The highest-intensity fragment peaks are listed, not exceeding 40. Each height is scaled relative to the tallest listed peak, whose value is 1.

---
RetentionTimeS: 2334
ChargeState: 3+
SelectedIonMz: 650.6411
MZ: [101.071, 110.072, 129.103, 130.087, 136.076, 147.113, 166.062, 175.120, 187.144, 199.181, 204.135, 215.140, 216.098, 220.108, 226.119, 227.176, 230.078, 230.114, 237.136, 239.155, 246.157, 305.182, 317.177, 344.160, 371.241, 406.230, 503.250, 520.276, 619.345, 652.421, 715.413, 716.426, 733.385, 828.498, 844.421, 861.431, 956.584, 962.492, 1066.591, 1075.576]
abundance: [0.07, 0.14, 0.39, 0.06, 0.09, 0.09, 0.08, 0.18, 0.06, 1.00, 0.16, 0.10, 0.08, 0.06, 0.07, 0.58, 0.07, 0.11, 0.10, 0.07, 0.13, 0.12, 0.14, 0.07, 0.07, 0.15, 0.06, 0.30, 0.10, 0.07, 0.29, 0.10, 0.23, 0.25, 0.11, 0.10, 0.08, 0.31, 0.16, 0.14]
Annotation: 175.12 y1, 246.16 y2, 344.16 y3-NH3, 239.16 b3-H2O
Candidate peptides: {"KAGLAVM[Oxidation]TWDSDSNPDAR": "60%"}
Measured neutral mass: 1948.901 Da
Probable co-eluting peptide: LLLTQNVNTTGK, charge 2, m/z 651.38; its peaks: 147.11 y1, 204.14 y2, 227.18 b2, 305.18 y3, 406.23 y4, 520.28 y5, 619.35 y6, 733.39 y7, 962.49 y9, 1075.58 y10

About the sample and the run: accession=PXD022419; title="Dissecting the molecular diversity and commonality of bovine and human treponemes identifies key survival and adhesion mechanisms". The sample: organism: Treponema sp. T19; material: cell pellet. enzyme=trypsin. Instrument used: Q Exactive.